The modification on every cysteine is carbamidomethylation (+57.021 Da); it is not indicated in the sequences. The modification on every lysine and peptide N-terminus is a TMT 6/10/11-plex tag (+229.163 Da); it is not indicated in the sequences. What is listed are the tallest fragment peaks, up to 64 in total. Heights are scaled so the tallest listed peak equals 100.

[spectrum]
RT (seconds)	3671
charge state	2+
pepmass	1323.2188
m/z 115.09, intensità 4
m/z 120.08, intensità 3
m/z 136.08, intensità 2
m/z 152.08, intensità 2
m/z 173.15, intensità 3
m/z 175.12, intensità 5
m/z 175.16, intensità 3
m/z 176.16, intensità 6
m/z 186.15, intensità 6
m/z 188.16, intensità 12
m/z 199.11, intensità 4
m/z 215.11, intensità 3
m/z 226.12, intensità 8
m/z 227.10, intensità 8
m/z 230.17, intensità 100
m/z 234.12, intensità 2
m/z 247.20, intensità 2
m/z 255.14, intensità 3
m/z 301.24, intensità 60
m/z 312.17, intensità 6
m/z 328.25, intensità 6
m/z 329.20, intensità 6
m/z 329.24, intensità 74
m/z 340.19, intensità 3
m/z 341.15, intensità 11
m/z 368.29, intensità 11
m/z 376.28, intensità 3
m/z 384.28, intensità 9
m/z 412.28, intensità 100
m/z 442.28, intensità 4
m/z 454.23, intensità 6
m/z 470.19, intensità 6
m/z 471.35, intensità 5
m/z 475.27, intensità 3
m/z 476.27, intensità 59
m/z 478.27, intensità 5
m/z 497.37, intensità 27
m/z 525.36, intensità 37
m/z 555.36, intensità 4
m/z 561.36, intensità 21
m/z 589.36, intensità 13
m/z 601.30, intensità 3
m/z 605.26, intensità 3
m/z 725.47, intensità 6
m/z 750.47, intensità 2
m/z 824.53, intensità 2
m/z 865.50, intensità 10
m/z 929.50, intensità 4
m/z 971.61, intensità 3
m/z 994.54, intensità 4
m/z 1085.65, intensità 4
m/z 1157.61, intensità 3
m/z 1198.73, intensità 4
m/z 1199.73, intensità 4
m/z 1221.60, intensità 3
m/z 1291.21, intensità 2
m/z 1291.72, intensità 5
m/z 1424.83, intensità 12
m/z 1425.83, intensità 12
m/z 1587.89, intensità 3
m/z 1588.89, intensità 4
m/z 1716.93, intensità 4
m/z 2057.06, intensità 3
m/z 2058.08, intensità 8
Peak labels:
ion	m/z
immonium F	120.08
immonium Y	136.08
y1	175.12
internal PE-28	199.11
internal PQ	226.12
internal PE	227.10
whole tag	230.17
y2-17	255.14
a1	301.24
y3-17	312.17
y3	329.20
b1	329.24
internal PEI	340.19
internal PQD	341.15
b2-64	412.28
y4	442.28
internal IPQD	454.23
internal PQDE	470.19
b2	476.27
b3-64	525.36
y5	555.36
a3	561.36
b3	589.36
internal PEINF	601.30
y7	725.47
b5-64	750.47
y8	824.53
b6-64	865.50
b6	929.50
y9	971.61
b7-64	994.54
y10	1085.65
b8-64	1157.61
y11	1198.73
y11 isotope	1199.73
b8	1221.60
precursor-64^2	1291.21
precursor-64^2 isotope	1291.72
y13	1424.83
y13 isotope	1425.83
y14	1587.89
y14 isotope	1588.89
y15	1716.93
y18	2057.06
Top hit: VM(ox)IPQDEYPEINFVGLLIGPR [high]
Molecular formula: C119[13C]4H194N27[15N]O34S
Theoretical neutral mass: 2644.4138 Da
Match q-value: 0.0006
Species: Mus musculus

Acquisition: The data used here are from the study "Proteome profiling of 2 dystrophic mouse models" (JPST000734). Sample origin: Mus musculus. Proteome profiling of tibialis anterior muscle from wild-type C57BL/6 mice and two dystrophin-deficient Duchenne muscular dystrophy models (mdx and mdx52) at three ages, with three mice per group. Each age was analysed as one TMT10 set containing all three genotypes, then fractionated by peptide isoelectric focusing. Recorded for this sample: strain: C57BL/6 background; material: tibialis anterior muscle; health: mixed: healthy and Duchenne muscular dystrophy models; time: 16 weeks of age; multiplexed genotypes: wild type, mdx, mdx52 (3 mice each); fraction: IEF fraction 31. The proteins were cleaved with trypsin. These are HCD spectra acquired on Q Exactive.